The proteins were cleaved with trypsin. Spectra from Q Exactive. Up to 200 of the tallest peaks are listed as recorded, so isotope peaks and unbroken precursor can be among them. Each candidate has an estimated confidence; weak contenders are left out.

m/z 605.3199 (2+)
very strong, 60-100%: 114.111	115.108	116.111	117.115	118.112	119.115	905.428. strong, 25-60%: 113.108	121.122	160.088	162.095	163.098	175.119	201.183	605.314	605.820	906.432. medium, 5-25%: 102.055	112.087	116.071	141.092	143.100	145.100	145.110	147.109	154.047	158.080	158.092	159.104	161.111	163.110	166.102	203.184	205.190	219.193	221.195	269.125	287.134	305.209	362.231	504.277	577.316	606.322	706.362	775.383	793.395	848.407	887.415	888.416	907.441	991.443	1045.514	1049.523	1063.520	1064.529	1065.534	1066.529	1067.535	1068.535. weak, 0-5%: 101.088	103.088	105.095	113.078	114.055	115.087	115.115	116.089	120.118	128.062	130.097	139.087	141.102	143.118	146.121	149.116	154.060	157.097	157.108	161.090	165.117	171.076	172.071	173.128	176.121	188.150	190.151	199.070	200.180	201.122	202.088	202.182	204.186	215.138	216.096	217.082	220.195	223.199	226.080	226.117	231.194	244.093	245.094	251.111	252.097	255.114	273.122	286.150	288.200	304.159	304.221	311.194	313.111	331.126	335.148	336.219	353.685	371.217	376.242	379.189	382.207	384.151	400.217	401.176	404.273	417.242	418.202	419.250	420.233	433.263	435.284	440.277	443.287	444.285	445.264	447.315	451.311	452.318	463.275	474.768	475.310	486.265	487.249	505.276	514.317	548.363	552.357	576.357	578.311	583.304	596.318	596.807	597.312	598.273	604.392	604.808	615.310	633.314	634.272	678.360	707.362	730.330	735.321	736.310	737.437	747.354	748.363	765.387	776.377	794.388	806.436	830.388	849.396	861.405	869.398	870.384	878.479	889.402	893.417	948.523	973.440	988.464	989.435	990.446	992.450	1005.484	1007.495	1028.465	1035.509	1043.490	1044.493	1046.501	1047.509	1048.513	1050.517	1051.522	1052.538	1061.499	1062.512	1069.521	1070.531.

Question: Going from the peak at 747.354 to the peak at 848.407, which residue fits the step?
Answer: Gap 101.053: threonine (T), residue mass 101.048.

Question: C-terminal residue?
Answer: R (arginine).

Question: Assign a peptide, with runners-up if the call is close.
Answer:
1) (itraq8)-GTNESLER, very high

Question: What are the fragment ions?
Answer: 102.06 imm E; 112.09 imm R-NH3; 113.11 reporter; 114.11 reporter; 115.11 reporter; 115.12 reporter; 116.11 reporter; 117.12 reporter; 118.11 reporter; 119.12 reporter; 120.12 reporter; 121.12 reporter; 157.11 y1-H2O+; 158.09 y1-NH3+; 175.12 y1+; 176.12 y1+ M+1; 286.15 y2-H2O+; 287.13 y2-NH3+; 304.16 y2+; 305.21 intact tag; 362.23 b1+; 400.22 y3-NH3+; 417.24 y3+; 435.28 a2+; 445.26 b2-H2O+; 463.28 b2+; 486.27 y4-H2O+; 487.25 y4-NH3+; 504.28 y4+; 505.28 y4+ M+1; 577.32 b3+; 596.32 precursor-H2O++; 596.81 precursor-NH3++; 597.31 precursor-NH3++ M+1; 605.31 precursor++; 605.82 precursor++ M+1; 606.32 precursor++ M+2; 615.31 y5-H2O+; 633.31 y5+; 706.36 b4+; 707.36 b4+ M+1; 730.33 y6-NH3+; 747.35 y6+; 748.36 y6+ M+1; 775.38 b5-H2O+; 776.38 b5-NH3+; 793.40 b5+; 830.39 y7-H2O+; 848.41 y7+; 1035.51 b7+

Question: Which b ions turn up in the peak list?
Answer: b1, b2, b3, b4, b5 and b7.

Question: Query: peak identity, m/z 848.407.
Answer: m/z 848.407 is assigned as y7+, that is, the last 7 residues (TNESLER), charge 1+.

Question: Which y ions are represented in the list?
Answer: y1, y2, y3, y4, y5, y6 and y7.

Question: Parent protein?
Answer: Vimentin (VIM, P08670), residues 335 to 342; number of other genes with the same peptide: 1.